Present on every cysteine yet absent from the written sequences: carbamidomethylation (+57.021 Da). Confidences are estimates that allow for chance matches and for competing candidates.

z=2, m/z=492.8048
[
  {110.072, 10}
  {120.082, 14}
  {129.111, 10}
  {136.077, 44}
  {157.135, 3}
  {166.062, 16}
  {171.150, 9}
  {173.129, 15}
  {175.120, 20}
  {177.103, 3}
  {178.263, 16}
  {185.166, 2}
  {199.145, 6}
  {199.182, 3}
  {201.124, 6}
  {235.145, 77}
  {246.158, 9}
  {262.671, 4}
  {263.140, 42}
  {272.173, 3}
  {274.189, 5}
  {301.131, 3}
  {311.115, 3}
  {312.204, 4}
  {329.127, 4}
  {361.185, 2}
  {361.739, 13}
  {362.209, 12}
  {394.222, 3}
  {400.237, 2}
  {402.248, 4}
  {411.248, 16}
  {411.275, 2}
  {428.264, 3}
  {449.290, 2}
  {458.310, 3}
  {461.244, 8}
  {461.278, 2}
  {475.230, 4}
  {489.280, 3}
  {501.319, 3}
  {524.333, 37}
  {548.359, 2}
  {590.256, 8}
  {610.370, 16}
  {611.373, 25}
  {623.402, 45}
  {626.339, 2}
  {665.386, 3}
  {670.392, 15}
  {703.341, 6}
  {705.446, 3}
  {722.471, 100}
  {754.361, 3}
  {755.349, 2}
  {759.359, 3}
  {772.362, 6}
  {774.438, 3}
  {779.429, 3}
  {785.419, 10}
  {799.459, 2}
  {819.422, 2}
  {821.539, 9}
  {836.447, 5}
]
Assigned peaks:
- imm H, 110.072
- imm Y, 136.077
- internal VV-CO, 171.150
- y1, 175.120
- internal VV, 199.145
- a2, 235.145
- y4++, 262.671
- b2, 263.140
- y2, 274.189
- y5++, 312.204
- y6++, 361.739
- b3, 362.209
- y3-NH3, 394.222
- y3, 411.248
- y7++, 411.275
- internal VVIH, 449.290
- b4, 461.278
- y4, 524.333
- y5, 623.402
- y6-NH3, 705.446
- y6, 722.471
- y7, 821.539
Top hit: YVVVIHVR (99%)
Chemical formula: C47H77N13O10
Calculated mass: 983.5916 Da
Intensity explained: 64%
Bond coverage: 7 of 7
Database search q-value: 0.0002
Protein: Hypothetical conserved protein (RHE_PE00010, Q2K005)
Neutral mass: 983.595 Da

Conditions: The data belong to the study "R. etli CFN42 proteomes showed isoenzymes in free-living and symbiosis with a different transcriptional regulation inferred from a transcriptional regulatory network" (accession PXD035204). Species of origin: Rhizobium etli CFN 42. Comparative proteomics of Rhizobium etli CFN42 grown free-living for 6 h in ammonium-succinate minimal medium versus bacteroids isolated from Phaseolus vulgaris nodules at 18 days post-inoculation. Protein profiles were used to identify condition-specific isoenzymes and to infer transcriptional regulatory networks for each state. The peptides result from digestion with trypsin. Data were collected with HCD fragmentation on LTQ.